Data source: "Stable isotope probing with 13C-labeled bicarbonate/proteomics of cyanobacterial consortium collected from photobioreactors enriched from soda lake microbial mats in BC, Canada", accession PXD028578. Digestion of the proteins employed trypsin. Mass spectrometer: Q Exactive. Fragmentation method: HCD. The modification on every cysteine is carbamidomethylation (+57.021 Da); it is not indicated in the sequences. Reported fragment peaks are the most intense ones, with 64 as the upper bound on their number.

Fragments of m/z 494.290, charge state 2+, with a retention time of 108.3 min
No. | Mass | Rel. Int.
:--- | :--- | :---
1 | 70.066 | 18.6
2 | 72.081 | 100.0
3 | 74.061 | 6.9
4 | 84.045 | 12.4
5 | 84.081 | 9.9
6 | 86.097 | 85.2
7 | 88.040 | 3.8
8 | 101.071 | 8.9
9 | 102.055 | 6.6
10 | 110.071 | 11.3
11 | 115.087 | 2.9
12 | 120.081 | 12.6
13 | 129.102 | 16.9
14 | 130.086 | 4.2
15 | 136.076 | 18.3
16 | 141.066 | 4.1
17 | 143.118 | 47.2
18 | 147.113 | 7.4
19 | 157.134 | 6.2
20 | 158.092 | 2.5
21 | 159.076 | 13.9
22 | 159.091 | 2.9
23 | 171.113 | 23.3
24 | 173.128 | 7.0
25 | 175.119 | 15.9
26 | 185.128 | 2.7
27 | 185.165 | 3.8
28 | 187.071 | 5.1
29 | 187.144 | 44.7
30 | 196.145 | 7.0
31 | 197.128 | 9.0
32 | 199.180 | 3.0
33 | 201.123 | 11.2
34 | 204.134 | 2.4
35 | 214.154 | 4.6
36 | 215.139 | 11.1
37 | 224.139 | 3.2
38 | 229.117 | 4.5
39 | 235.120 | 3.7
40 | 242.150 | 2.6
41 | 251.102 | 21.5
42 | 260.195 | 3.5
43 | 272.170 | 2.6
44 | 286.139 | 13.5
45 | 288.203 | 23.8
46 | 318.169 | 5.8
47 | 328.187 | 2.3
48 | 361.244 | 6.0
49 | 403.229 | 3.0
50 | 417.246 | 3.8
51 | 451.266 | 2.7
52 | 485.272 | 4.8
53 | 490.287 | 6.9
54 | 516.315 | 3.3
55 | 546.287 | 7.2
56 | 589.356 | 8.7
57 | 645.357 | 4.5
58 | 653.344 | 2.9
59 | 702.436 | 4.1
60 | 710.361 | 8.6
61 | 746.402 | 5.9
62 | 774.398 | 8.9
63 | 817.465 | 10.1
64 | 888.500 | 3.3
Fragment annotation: y1 +K = 147.113, y2 +L = 260.195, y3 +T = 361.244, y4 +E = 490.287, y5 +V = 589.356, y6 +L = 702.436, y7 +D = 817.465, y8 +A = 888.500, b2 +VA = 171.113, b3 +D = 286.139, y1-18 = 129.102, y1-17 = 130.086, a2 = 143.118, AD-28 internal = 159.076, AD internal = 187.071, TL-28 internal = 187.144, TL-18 internal = 197.128, DL-28 internal = 201.123, TL internal = 215.139, DL internal = 229.117, DLV internal = 328.187, immonium V = 72.081, immonium T = 74.061, immonium E-18 = 84.045, immonium K-17 = 84.081, immonium L/I = 86.097, immonium D = 88.040, immonium E = 102.055
Peptide: VADLVETLK (99%)
Calculated mass: 986.5648 Da | Matched intensity: 66% | Precursor neutral mass: 986.565 Da | Residues the ladder does not order: none